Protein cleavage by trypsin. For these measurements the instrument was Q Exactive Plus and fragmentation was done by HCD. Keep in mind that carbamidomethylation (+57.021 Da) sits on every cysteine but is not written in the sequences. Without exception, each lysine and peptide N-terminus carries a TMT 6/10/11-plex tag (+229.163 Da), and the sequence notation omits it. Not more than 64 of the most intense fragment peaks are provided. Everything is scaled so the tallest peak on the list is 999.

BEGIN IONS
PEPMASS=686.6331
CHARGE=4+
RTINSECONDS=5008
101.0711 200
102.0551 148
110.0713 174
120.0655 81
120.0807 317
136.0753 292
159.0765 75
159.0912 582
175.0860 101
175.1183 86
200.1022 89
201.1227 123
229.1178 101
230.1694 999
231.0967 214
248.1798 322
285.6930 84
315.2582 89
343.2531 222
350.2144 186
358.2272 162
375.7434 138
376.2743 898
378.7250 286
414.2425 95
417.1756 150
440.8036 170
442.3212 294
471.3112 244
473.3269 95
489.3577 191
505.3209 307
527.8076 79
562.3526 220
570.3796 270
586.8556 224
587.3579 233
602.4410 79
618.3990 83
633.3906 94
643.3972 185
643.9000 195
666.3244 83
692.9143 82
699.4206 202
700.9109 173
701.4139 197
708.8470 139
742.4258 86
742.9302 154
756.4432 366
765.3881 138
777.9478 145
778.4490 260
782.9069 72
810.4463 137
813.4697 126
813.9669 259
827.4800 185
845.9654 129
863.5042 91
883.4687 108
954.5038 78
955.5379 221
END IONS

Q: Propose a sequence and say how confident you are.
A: LVQEGAQVAAM(ox)DLYEFKK 99%

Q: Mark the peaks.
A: 376.2743 = y1 | 440.8036 = y3 2+ | 505.3209 = y4 2+ | 586.8556 = y5 2+ | 643.3972 = y6 2+ | 700.9109 = y7 2+ | 343.2531 = b1 | 442.3212 = b2 | 570.3796 = b3 | 699.4206 = b4 | 756.4432 = b5 | 827.4800 = b6 | 955.5379 = b7 | 810.4463 = b6-NH3 | 315.2582 = a1 | 101.0711 = imm Q | 102.0551 = imm E | 120.0807 = imm F | 136.0753 = imm Y | 230.1694 = tag ion | 587.3579 = y5 2+ isotope | 643.9000 = y6 2+ isotope | 701.4139 = y7 2+ isotope

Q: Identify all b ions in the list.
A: b1, b2, b3, b4, b5, b6 and b7.

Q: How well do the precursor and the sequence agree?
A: From the calculated m/z, 686.6381, an error of -7.3 ppm follows.